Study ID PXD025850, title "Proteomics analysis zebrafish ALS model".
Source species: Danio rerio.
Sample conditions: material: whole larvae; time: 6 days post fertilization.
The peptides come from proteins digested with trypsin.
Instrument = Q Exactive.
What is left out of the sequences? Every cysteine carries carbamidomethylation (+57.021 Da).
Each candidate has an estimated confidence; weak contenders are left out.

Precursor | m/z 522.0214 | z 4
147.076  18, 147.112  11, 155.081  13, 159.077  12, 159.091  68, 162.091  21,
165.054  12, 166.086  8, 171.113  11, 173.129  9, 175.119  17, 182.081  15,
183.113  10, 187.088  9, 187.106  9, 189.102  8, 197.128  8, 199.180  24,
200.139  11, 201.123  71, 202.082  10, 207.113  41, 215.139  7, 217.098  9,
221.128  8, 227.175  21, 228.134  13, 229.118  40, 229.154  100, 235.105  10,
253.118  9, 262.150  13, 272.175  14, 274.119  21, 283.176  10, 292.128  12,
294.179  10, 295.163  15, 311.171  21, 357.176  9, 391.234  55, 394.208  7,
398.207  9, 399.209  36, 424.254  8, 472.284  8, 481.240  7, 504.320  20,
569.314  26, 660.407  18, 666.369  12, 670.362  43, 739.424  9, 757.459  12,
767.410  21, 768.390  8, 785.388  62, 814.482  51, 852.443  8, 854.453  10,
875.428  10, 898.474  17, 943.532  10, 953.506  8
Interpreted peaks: 175.119 is y1 +R | 262.150 is y2 +S | 399.209 is y3 +H | 569.314 is y5 +GI | 670.362 is y6 +T | 785.388 is y7 +D | 898.474 is y8 +I | 235.105 is b2 +FS | 217.098 is b2-H2O | 207.113 is a2 | 159.091 is imm W
Proposed sequence: FSTGANRPGIWIDTGIHSR (confidence 75%); else FSTGANRPGIWIDTGLHSR (confidence 15%)
Leucine and isoleucine cannot be told apart here.